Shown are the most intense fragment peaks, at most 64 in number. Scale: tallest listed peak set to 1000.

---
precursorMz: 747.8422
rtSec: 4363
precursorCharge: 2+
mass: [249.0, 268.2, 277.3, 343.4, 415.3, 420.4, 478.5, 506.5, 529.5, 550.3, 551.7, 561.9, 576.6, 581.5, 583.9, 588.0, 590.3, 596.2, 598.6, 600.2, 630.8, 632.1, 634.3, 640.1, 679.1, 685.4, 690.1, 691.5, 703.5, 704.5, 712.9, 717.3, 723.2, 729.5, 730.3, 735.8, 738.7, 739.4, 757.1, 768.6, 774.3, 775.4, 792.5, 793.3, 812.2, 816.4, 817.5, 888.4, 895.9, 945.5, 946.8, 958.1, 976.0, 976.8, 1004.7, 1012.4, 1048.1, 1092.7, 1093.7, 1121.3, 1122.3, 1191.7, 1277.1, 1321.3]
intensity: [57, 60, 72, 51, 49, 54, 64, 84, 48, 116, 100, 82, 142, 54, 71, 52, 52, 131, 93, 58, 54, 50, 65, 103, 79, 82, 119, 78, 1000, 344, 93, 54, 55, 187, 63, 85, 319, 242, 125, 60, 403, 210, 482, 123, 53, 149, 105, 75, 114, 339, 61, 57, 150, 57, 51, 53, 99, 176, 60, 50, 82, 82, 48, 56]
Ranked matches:
1) TDADFELPWDSAK (prob. 0.99)
Modifications: none | Formula: C67H95N15O24 | From protein: DNA polymerase I (polA, A0A1M5SWL2) | Location: 250-262 | Observed mass: 1493.670 Da
Interpreted peaks:
y4 420.4
b5 550.3
y11 2+ 640.1
y6-H2O 685.4
y6 703.5
y6 iso1 704.5
prec-H2O 2+ 738.7
b7-H2O 774.3
b7-H2O iso1 775.4
b7 792.5
b7 iso1 793.3
y7 816.4
y8 945.5
y9 1092.7
y9 iso1 1093.7

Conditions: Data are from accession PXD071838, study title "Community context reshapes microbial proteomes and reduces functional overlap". Protease: trypsin. MS2 fragmentation method: CID. Fragments were measured at unit resolution, so match them within 0.5 m/z.